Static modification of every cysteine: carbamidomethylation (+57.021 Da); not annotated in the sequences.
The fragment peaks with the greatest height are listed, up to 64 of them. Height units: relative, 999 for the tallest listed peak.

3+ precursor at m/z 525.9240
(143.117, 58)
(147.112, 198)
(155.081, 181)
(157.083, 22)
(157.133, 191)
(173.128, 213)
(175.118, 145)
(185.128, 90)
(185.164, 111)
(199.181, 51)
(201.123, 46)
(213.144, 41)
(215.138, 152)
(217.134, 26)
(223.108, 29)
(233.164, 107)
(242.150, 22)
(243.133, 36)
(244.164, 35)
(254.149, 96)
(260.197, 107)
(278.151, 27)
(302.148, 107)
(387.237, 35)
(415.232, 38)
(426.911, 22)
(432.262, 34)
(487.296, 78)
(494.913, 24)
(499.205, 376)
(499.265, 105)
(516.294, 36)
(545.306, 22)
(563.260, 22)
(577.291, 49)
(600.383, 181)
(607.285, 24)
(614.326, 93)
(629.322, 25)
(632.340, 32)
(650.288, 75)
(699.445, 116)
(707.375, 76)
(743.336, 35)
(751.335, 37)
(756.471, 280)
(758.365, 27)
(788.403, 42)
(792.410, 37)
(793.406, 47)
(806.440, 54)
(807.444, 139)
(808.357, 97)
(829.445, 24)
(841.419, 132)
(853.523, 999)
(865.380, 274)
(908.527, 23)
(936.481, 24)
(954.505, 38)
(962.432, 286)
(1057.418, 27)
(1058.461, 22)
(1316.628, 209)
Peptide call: PFGIQAPGGTSQMER - near certain, 99%
Chemical formula: C67H106N20O22S | Calculated mass: 1574.7511 Da | Share of listed intensity explained: 19% | Backbone bonds with an ion: 9 of 14 | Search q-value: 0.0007 | Protein: Synaptopodin (SYNPO, Q8N3V7) | Stretches of unproven order: P1-G3, Q5-A6, Q12-E14
Peak annotations:
m/z 175.12: y1
m/z 563.26: y4
m/z 650.29: y5
m/z 751.34: y6
m/z 808.36: y7
m/z 865.38: y8
m/z 962.43: y9
m/z 302.15: b3
m/z 415.23: b4
m/z 614.33: b6
m/z 217.13: a2
m/z 387.24: a4

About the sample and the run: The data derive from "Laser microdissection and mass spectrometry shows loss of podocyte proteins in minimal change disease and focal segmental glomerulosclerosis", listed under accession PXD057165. organism=Homo sapiens. Sample details: material: kidney glomeruli (laser-microdissected, FFPE biopsy); clinical group: membranous nephropathy. enzyme=trypsin. MS instrument: Q Exactive.